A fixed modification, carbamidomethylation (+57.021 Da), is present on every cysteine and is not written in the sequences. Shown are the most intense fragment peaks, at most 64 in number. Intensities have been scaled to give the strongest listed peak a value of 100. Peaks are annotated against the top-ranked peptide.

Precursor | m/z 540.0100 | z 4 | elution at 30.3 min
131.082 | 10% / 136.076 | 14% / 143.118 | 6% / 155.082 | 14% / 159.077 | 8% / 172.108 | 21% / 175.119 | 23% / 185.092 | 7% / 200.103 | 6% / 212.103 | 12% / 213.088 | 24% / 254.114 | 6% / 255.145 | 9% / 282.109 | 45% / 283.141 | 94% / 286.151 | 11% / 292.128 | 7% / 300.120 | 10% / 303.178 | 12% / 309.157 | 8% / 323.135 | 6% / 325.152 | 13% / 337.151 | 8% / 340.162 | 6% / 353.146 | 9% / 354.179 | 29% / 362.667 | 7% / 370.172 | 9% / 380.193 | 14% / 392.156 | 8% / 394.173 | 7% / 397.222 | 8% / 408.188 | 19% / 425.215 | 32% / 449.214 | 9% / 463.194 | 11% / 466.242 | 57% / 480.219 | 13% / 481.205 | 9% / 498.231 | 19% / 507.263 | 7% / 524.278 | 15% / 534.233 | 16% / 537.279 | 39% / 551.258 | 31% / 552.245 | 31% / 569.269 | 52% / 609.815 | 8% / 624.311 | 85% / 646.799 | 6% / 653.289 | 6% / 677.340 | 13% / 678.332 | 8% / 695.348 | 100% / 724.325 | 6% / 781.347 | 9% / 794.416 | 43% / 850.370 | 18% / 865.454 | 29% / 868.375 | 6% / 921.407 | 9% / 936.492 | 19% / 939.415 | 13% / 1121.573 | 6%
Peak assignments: [(175.119, "y1 +R"), (303.178, "y2 +Q"), (466.242, "y3 +Y"), (537.279, "y4 +A"), (624.311, "y5 +S"), (695.348, "y6 +A"), (794.416, "y7 +V"), (865.454, "y8 +A"), (936.492, "y9 +A"), (1121.573, "y11 +GQ"), (609.815, "y12^2+ +P"), (185.092, "b2 +SP"), (370.172, "b4 +NA"), (498.231, "b6 +GA"), (569.269, "b7 +A"), (781.347, "b9 +PD"), (868.375, "b10 +S"), (939.415, "b11 +A"), (286.151, "y2-NH3"), (449.214, "y3-NH3"), (677.340, "y6-H2O"), (282.109, "b3-NH3"), (353.146, "b4-NH3"), (480.219, "b6-H2O"), (481.205, "b6-NH3"), (551.258, "b7-H2O"), (552.245, "b7-NH3"), (850.370, "b10-H2O"), (921.407, "b11-H2O"), (131.082, "SA-CO internal"), (155.082, "PG internal"), (159.077, "SA internal"), (172.108, "QA-CO internal"), (200.103, "QA internal"), (212.103, "PN internal"), (213.088, "PD internal"), (283.141, "PNA internal"), (292.128, "YQ internal"), (300.120, "PDS internal"), (340.162, "PNAG internal"), (354.179, "APGQ internal"), (425.215, "PGQAA internal"), (136.076, "Y immonium")]
Possible identities: {"SPNAGAAPDSAPGQAAVASAYQR": "probable"}
Mods: none
Molecular formula: C90H141N29O33
Monoisotopic mass: 2156.0247 Da
Bond coverage: 17 of 22
Taxon: Homo sapiens

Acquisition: Sample source (organism): Homo sapiens. Digestion: trypsin. Peptide fragmentation: HCD.